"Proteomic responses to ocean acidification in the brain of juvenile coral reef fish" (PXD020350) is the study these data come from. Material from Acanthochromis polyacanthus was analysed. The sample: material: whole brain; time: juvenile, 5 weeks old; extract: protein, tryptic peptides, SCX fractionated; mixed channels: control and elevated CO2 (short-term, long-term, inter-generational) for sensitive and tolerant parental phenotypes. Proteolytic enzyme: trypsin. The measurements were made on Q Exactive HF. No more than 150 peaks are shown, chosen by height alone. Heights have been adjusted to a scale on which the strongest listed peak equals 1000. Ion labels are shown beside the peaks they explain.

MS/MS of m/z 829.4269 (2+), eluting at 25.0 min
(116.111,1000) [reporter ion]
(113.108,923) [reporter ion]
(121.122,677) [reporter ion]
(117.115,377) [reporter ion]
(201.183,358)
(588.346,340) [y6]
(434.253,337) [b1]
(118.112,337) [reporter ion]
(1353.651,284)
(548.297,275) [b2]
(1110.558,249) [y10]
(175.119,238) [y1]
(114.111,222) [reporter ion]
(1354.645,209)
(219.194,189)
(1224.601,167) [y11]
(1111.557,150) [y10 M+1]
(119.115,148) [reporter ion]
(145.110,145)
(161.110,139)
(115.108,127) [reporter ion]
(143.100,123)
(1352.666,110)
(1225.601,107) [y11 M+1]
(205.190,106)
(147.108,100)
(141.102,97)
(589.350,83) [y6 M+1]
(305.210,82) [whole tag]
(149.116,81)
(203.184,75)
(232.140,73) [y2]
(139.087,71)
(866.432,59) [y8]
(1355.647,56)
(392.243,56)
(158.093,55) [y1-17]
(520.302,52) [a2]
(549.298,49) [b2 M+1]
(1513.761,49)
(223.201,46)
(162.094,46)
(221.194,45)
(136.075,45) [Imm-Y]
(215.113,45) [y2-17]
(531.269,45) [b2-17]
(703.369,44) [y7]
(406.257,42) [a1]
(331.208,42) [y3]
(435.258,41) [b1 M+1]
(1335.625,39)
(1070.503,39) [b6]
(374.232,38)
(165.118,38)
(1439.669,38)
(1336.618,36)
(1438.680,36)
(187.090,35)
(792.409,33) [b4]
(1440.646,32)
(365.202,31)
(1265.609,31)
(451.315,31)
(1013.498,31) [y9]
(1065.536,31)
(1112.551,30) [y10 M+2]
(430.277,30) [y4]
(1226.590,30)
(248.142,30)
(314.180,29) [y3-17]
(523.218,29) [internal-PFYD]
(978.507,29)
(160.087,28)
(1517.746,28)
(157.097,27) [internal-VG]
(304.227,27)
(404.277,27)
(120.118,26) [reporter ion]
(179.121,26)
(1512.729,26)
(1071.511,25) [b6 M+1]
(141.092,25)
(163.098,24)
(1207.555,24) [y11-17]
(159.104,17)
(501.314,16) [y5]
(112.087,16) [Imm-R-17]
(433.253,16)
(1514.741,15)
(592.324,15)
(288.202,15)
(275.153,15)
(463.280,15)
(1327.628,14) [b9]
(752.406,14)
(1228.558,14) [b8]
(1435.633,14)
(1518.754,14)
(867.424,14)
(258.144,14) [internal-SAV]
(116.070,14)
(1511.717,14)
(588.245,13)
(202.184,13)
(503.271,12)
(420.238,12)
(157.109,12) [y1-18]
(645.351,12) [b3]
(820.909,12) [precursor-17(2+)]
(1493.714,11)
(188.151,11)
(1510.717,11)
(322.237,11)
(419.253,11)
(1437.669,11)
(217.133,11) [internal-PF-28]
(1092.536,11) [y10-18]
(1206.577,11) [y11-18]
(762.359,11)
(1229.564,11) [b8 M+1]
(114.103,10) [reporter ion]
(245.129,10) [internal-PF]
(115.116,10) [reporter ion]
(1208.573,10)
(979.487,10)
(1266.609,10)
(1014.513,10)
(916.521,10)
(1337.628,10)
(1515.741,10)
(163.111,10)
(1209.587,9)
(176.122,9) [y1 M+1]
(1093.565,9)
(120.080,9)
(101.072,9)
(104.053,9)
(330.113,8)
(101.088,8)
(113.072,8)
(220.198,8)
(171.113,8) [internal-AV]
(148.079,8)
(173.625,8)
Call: (itraq8)-ENPFYDSAVVGR (99%)
Mods: an iTRAQ 8-plex tag on the N-terminus
Molecular formula: C67[13C]7H112N19[15N]O23
Calculated monoisotopic mass: 1656.8414 Da
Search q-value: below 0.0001
Residues whose order the peaks leave open: none
Likely also present: (itraq8)-SAESPEAMVYLR/2 at m/z 828.93, with 288.202: y2 | 463.280: b2 | 592.324: b3 | 752.406: y6 | 978.507: y8 | 1065.536: y9 | 1265.609: y11